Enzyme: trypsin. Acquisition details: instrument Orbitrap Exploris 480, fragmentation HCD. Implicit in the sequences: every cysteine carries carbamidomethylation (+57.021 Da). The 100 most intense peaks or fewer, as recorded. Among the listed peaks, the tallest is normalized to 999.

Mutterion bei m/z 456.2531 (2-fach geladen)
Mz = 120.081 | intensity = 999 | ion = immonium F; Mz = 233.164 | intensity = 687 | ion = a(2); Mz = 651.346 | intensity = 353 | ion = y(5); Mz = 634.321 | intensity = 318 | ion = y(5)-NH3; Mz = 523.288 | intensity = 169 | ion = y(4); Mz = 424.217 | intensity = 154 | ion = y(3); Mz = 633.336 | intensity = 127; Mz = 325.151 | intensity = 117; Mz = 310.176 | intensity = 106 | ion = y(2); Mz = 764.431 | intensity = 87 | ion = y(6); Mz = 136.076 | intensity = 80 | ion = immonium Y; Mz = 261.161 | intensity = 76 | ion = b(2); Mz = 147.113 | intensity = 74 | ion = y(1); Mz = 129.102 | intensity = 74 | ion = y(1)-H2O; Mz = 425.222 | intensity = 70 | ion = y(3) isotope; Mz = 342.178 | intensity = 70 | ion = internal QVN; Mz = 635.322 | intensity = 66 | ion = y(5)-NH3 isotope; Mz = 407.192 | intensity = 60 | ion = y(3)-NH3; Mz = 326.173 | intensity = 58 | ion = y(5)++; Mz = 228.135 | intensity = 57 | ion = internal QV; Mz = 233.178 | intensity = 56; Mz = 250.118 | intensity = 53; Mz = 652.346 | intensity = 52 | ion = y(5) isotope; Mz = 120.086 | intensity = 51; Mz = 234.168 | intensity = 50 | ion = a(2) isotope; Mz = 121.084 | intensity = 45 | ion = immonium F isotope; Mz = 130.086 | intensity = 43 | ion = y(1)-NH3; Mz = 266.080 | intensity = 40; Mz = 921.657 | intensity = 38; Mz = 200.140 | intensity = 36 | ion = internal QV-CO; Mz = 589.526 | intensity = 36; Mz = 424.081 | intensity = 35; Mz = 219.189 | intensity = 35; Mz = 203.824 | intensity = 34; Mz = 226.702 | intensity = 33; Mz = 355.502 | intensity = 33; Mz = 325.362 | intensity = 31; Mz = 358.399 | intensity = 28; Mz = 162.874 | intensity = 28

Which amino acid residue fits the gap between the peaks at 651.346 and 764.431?
The two peaks differ by 113.085; this matches leucine or isoleucine (L/I), residue mass 113.084.

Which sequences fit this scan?
1) FIQVNYK - 99%

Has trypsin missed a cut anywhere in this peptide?
Zero missed sites.

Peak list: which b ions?
b2.

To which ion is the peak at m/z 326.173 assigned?
At m/z 326.173: y(5)++, corresponding to the last 5 residues (QVNYK), charge 2+.